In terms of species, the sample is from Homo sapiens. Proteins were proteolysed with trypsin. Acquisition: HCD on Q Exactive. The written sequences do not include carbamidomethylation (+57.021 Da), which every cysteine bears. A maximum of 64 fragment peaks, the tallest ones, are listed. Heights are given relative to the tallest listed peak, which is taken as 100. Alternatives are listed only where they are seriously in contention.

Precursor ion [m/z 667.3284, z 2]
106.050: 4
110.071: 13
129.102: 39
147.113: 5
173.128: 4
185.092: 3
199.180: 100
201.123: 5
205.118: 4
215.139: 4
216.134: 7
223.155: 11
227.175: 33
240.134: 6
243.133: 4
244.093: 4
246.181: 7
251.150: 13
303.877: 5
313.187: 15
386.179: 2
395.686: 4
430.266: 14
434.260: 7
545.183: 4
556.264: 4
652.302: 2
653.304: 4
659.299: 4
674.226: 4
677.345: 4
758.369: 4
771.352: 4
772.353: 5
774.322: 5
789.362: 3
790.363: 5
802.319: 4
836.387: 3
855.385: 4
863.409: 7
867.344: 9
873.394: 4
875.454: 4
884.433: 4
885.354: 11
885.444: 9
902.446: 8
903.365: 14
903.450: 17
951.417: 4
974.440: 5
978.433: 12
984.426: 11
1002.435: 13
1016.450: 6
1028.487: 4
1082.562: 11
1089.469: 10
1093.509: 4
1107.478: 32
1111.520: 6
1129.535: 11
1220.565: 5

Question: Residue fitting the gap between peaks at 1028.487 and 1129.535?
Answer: The difference is 101.048, which corresponds to threonine (T), residue mass 101.048.

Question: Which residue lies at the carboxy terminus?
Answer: Serine, symbol S.

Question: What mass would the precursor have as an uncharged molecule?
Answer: With 1.00728 as the proton mass, (m/z − 1.00728) × 2 = 1332.642 Da.

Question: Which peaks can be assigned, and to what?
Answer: y1 (106.05); internal TV-CO (173.13); a2 (199.18); internal TV (201.12); y2 (205.12); internal IE-CO (215.14); b2 (227.18); internal IE (243.13); internal EN (244.09); y4 (434.26); b10-H2O^2 (556.26); y6 (677.35); b7 (771.35); y7-NH3 (789.36); y8 (863.41); y9 (978.43); b9 (1028.49); y10-H2O (1089.47); y10 (1107.48); b10-H2O (1111.52); b10 (1129.54); y11 (1220.57)

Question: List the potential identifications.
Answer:
1) IIEN[+0.9840]GENEKTVS | very strong, 99%

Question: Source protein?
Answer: Oligoribonuclease, mitochondrial (REXO2, Q9Y3B8), residues 226 to 237.

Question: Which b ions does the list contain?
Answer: b2, b7, b9 and b10.

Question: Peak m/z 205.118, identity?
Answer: At m/z 205.118: y2, corresponding to the last 2 residues (VS), charge 1+.

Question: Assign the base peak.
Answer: The peak at m/z 199.180 belongs to a2, i.e. the first 2 residues (II), charge 1+, minus CO.